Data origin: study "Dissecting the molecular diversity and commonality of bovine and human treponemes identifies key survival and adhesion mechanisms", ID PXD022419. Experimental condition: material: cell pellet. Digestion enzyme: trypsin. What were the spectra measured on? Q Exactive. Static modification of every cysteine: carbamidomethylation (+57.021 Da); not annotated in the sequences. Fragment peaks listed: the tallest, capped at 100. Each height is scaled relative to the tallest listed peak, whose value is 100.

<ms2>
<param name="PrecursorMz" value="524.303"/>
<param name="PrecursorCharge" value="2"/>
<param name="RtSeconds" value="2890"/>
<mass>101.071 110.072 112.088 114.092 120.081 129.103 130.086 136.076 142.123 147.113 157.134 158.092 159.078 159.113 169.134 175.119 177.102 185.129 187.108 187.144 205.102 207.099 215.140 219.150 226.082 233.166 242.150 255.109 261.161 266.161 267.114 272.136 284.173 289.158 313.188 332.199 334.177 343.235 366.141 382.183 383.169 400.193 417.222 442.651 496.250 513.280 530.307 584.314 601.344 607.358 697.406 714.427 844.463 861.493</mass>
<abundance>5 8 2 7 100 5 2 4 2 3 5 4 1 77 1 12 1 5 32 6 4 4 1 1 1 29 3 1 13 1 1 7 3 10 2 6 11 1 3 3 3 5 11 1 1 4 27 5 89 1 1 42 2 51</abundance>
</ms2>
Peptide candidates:
* SVFLALQNR 0.99
Modifications: none | Chemical formula: C47H78N14O13 | Monoisotopic mass: 1046.5873 Da | Explained intensity: 87% | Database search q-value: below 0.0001 | Observed mass: 1046.591 Da | Order not fixed by the main ion series: S1-V2, Q7-N8
Peak annotations: Imm-Q (101.07), Imm-R-NH3 (112.09), Imm-F (120.08), LA-CO internal (157.13), y1-NH3 (158.09), a2 (159.11), y1 (175.12), LA internal (185.13), b2 (187.11), FL-CO internal (233.17), LQ internal (242.15), FL internal (261.16), y2-NH3 (272.14), ALQ internal (313.19), FLA internal (332.20), b3 (334.18), y3-NH3 (400.19), y3 (417.22), y4-NH3 (513.28), y4 (530.31), y5-NH3 (584.31), y5 (601.34), y6-NH3 (697.41), y6 (714.43), y7-NH3 (844.46), y7 (861.49)